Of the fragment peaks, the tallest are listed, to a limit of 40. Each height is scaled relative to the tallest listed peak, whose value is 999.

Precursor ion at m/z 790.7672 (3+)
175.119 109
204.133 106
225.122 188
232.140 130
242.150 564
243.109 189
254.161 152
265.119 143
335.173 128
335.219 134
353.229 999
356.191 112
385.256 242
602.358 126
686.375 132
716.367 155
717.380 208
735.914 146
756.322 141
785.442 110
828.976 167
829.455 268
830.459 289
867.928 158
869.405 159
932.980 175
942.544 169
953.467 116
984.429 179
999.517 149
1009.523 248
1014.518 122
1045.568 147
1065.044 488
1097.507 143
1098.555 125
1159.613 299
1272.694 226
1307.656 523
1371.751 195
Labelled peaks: 353.229 (b3) | 242.150 (internal QL) | 1159.613 (y10) | 830.459 (y7) | 1009.523 (y18²⁺) | 1272.694 (y11) | 717.380 (y6) | 1371.751 (y12) | 828.976 (y15²⁺) | 254.161 (b2) | 999.517 (b9) | 1045.568 (y9) | 735.914 (y13²⁺) | 335.219 (b3-H2O) | 686.375 (y12²⁺) | 232.140 (y2) | 602.358 (y5) | 785.442 (y14²⁺) | 175.119 (y1)
Leading candidate: RPVPLC(+47.98)SVVVINSQLDKLEGR (0.85)
Chemical formula: C101H176N30O33S
Theoretical neutral mass: 2369.2737 Da
Precursor mass error: +2.6 ppm
Backbone bonds with an ion: 14 of 20
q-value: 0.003
Order not fixed by the main ion series: R1-P2, P4-C6, S13-Q14, K17-E19

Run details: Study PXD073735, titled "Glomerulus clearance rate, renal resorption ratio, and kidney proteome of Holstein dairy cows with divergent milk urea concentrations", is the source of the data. Biological source: Bos taurus. Sample conditions: strain: German Holstein; material: kidney cortex and medulla; medium: total mixed ration, 15% crude protein. Proteolysis: trypsin. Note that the instrument was Q Exactive HF.